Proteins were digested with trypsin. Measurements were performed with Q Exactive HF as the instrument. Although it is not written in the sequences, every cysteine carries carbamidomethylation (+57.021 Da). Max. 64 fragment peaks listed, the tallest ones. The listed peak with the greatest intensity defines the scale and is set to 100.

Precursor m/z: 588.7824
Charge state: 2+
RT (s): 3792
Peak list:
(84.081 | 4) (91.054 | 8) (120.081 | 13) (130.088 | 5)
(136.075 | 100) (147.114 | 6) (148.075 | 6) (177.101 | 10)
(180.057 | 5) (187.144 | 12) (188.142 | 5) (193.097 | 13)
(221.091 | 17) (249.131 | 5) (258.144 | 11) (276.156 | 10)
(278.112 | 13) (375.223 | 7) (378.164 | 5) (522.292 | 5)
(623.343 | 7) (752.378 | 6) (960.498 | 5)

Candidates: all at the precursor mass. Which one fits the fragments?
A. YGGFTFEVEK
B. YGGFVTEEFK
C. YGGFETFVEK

Option C.

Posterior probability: 99%
Ions assigned:
84.081: Imm-K-NH3
120.081: Imm-F
130.088: y1-NH3
136.075: Imm-Y
147.114: y1
193.097: a2
221.091: b2
258.144: y2-H2O
276.156: y2
278.112: b3
375.223: y3
378.164: internal FET
522.292: y4
623.343: y5
752.378: y6